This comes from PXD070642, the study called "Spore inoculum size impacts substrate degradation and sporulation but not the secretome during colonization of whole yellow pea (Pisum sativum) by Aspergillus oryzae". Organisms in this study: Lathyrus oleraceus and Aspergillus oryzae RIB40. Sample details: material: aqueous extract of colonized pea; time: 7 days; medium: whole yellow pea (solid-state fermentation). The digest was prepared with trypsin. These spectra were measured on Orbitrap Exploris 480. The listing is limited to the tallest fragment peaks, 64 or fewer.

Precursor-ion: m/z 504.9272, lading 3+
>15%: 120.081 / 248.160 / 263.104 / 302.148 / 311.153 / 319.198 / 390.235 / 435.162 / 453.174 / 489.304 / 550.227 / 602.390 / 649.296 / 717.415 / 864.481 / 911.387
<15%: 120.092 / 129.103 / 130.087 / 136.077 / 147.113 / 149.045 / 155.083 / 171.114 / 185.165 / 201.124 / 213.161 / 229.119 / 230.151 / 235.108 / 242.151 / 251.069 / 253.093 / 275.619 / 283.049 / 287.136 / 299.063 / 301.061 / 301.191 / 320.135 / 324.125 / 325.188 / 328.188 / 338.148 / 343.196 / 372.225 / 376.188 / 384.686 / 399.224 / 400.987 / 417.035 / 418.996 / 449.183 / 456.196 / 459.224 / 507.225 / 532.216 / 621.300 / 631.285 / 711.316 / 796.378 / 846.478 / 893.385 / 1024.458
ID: EAHDPVFDIVAATK (99%)
Modifications: none
Precursor mass error: -1.5 ppm
Matched intensity: 84%
Bond coverage: 11 of 13
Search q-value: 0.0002
Order not shown by the fragments: E1-H3
Fragment ions: 147.113 [y1], 248.160 [y2], 319.198 [y3], 390.235 [y4], 489.304 [y5], 602.390 [y6], 717.415 [y7], 864.481 [y8], 338.148 [b3], 453.174 [b4], 550.227 [b5], 275.619 [b5++], 649.296 [b6], 796.378 [b7], 911.387 [b8], 456.196 [b8++], 1024.458 [b9], 129.103 [y1-H2O], 130.087 [y1-NH3], 230.151 [y2-H2O], 301.191 [y3-H2O], 372.225 [y4-H2O], 846.478 [y8-H2O], 320.135 [b3-H2O], 435.162 [b4-H2O], 532.216 [b5-H2O], 631.285 [b6-H2O], 893.385 [b8-H2O], 621.300 [a6], 171.114 [VA internal], 185.165 [IV-CO internal], 201.124 [DI-CO internal], 213.161 [IV internal], 229.119 [DI internal], 235.108 [FD-CO internal], 242.151 [VAA internal], 253.093 [HD internal], 263.104 [FD internal], 328.188 [DIV internal], 343.196 [VAAT internal], 376.188 [FDI internal], 399.224 [DIVA internal], 459.224 [DPVF internal], 120.081 [F immonium]